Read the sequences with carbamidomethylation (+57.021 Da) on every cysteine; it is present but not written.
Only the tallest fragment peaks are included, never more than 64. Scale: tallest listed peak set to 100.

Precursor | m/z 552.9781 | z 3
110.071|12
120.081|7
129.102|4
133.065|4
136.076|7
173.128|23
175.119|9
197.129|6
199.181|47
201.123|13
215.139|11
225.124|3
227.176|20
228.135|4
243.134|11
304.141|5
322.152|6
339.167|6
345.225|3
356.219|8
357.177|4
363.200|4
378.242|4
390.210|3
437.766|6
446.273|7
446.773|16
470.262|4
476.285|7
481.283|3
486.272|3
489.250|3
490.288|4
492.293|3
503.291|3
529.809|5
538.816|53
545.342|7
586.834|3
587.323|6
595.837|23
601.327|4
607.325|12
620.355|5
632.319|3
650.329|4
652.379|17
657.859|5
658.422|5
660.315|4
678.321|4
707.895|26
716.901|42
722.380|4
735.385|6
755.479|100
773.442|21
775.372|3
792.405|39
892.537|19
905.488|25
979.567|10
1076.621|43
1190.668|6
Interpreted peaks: imm(H) 110.071 | b12++ 607.325 | y1 175.119 | b5 492.293
Rank 1: HGALLLVDEAHGLGVR
Estimated probability: 50%
Runners-up: other, probability 50%
Neutral mass: 1655.912 Da
Probably co-isolated: ILELNPSHPLVTGLR, 3+, precursor 553.66. Ions: b2 227.176 | y3 345.225 | b3 356.219 | y4 446.273 | y5 545.342 | y6 658.422 | y7 755.479 | y8 892.537 | y9 979.567 | y10 1076.621 | y11 1190.668

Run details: The sample material stems from Mycobacterium tuberculosis H37Rv. The enzyme used for digestion was trypsin. MS instrument: Orbitrap Eclipse.